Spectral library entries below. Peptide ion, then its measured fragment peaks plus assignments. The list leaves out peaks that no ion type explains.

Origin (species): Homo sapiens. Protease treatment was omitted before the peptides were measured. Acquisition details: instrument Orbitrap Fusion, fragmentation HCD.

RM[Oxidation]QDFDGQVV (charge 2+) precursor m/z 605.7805
101.0706, 6% "Q immonium"
118.0860, 3% "y1"
120.0805, 16% "F immonium"
186.0871, 8% "int GQ"
217.1544, 24% "y2"
301.1140, 3% "int DGQ"
304.1439, 5% "b2"
405.1663, 4% "b6++"
432.2018, 5% "b3"
483.2309, 20% "b4-CH4SO"
488.7007, 3% "b8-H2O++"
497.7064, 27% "b8++"
530.2054, 3% "b4-NH3"
538.2354, 7% "b9-H2O++"
538.7298, 10% "b9-NH3++"
596.7748, 11% "precursor-H2O++"
630.3007, 4% "b5-CH4SO"
694.2976, 16% "b5"
745.3257, 22% "b6-CH4SO"
802.3475, 10% "b7-CH4SO"
809.3242, 26% "b6"
866.3472, 11% "b7"
930.4058, 23% "b8-CH4SO"
966.4094, 8% "a8"
994.4044, 100% "b8"
1093.4736, 6% "b9"
Confidence: 99%

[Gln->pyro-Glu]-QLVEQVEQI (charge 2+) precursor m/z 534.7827
84.0447, 42% "a1"
86.0967, 100% "L/I immonium"
101.0713, 23% "Q immonium"
102.0554, 19% "E immonium"
132.1025, 60% "y1"
197.1297, 32% "a2"
201.1246, 11% "int VE-CO"
225.1248, 9% "b2"
229.1197, 27% "int VE"
240.0994, 27% "int EQ-H2O"
242.1514, 22% "y2-H2O"
243.1355, 30% "y2-NH3"
258.1101, 27% "int EQ"
260.1624, 19% "y2"
296.1989, 17% "a3"
324.1940, 38% "b3"
339.1685, 13% "int VEQ-H2O"
357.1794, 34% "int VEQ"
371.1945, 5% "y3-H2O"
372.1785, 6% "y3-NH3"
389.2058, 8% "y3"
453.2375, 22% "b4"
456.2453, 4% "int VEQV"
485.2401, 6% "int QVEQ"
488.2747, 13% "y4"
563.2838, 4% "b5-H2O"
581.2970, 27% "b5"
598.3231, 4% "y5-H2O"
616.3351, 18% "y5"
662.3558, 4% "b6-H2O"
680.3660, 44% "b6"
745.3787, 23% "y6"
809.4095, 19% "b7"
937.4713, 8% "b8"
Confidence: 99%